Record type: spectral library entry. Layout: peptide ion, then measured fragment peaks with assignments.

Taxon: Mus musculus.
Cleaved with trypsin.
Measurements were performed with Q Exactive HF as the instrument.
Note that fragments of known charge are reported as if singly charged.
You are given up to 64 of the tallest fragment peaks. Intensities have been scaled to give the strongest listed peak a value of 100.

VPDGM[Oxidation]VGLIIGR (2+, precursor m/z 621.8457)
147.113 7
149.023 2
158.093 2 y1-NH3+
169.134 10 a2+
171.113 2
171.149 21
175.119 10 y1+
183.150 2
197.129 7 b2+
199.144 3
199.181 8
200.140 3
201.123 6
207.113 3
213.087 13
227.175 2
228.135 2
232.141 7 y2+
233.165 3
243.109 3
244.166 2
245.165 12
247.108 3
249.159 3
270.109 7 PDG internal
272.172 7
274.119 3
302.113 2
314.172 5
345.225 8 y3+
353.146 3
417.144 8 PDGM[Oxidation] internal
452.217 2 b5-CH4SO+
458.307 10 y4+
516.212 6 b5+
563.306 3 y11-H2O++
583.966 3
615.279 4 b6+
628.414 39 y6+
670.322 2
686.314 2
714.406 8
727.483 16 y7+
763.860 3
768.382 23
828.494 2
840.353 7
867.545 9 y9-CH4SO+
887.491 3
888.500 3
930.439 3
931.540 8 y9+
965.550 9
981.473 7
982.423 7
982.567 20 y10-CH4SO+
1016.518 4
1045.471 11
1046.568 19 y10+
1079.622 40 y11-CH4SO+
1111.557 3
1143.619 100 y11+
1178.688 16
1242.689 59 prec+
Reliability: near certain

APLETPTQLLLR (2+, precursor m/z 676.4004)
141.102 18 a2+
147.112 2
149.779 2
152.931 3
157.133 4
169.097 33 b2+
173.129 3
173.890 2
175.119 20 y1+
183.149 23 PL-CO internal
190.053 6
199.180 3
201.087 4
201.123 6
204.334 3
211.144 14 PL internal
212.103 3
215.139 5
229.118 3
230.741 3
240.302 3
259.497 3
277.433 3
282.181 7 b3+
282.370 4
288.203 4 y2+
300.424 3
302.059 3
340.186 13 PLE internal
383.230 3 a4+
411.224 9 b4+
462.787 4
484.279 4
681.064 4
696.044 4
811.150 4
840.529 100 y7+
941.579 55 y8+
1052.604 5 y9-H2O+
1070.624 64 y9+
1183.705 39 y10+
1184.829 5
1236.850 5
1281.762 14
1351.791 12 prec+
Reliability: near certain